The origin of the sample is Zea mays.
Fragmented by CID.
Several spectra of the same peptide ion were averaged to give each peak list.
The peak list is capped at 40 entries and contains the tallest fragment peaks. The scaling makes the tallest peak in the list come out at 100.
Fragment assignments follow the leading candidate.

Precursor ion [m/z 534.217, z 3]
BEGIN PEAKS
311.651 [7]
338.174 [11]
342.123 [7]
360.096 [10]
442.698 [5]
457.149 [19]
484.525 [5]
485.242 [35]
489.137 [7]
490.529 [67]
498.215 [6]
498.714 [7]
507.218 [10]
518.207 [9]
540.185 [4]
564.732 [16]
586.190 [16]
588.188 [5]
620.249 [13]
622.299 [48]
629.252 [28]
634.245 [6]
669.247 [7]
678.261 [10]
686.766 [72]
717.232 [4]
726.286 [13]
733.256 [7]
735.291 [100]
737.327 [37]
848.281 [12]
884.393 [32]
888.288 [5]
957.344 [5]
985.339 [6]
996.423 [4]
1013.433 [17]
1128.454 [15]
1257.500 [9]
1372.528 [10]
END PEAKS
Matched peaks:
338.17: y2 +YR
485.24: y3 +F
622.30: y4 +H
311.65: y4(2+)
737.33: y5 +D
884.39: y6 +F
442.70: y6(2+)
1013.43: y7 +E
507.22: y7(2+)
1128.45: y8 +D
564.73: y8(2+)
1257.50: y9 +E
629.25: y9(2+)
1372.53: y10 +D
686.77: y10(2+)
735.29: y11(2+) +P
490.53: y11(3+)
588.19: b5
717.23: b6 +E
498.22: y7-H2O(2+)
620.25: y9-H2O(2+)
678.26: y10-NH3(2+)
726.29: y11-H2O(2+)
342.12: int(PDE)
360.10: int(DED)
457.15: int(PDED)
489.14: int(DEDE)
586.19: int(PDEDE)
733.26: int(PDEDEF)
498.71: y7-H2O(2+)+i
Candidate: MPDEDEFDHFYR [almost certain]
PTMs: none
Calculated mass: 1599.6300 Da
Bonds covered: 10 of 11
Stretches of unproven order: Y11-R12